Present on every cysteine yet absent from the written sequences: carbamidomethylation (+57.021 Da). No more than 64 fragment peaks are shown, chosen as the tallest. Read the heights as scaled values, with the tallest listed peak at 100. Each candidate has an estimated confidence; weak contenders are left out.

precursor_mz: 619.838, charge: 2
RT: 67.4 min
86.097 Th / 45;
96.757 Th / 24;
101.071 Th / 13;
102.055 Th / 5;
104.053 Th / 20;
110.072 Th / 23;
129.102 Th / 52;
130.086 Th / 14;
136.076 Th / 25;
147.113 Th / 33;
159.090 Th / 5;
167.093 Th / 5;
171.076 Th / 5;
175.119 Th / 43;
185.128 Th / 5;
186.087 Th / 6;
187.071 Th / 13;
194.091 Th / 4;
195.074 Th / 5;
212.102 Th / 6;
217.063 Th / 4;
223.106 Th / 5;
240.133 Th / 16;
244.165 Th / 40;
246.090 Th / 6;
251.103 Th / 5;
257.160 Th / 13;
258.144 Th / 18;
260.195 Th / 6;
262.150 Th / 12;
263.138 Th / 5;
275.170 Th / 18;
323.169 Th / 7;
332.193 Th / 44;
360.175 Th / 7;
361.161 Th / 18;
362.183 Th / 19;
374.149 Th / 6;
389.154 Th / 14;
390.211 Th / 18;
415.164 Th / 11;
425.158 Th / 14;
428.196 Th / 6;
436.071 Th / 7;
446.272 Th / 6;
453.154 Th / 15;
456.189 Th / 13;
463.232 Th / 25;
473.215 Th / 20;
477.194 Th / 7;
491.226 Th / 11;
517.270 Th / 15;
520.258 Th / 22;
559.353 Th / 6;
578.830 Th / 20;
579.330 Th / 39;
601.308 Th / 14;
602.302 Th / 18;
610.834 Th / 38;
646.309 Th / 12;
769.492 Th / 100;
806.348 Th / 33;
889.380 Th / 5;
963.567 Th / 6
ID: QM[Oxidation]GHPIITVAR
Confidence: 99%
Intensity explained: 29%
Cleavages seen: 5 of 10
Fragment matches: 86.097 -> imm. L/I, 101.071 -> a1, 104.053 -> imm. M, 110.072 -> imm. H, 175.119 -> y1, 212.102 -> b2-CH4SO, 446.272 -> y4, 453.154 -> b4-NH3, 559.353 -> y5, 610.834 -> parent-H2O++, 769.492 -> y7, 963.567 -> y9

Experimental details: Derived from Trichoplax sp. H2. The sample: material: whole animals. Enzymatic digestion was performed using trypsin. Run on Q Exactive, fragmented with HCD.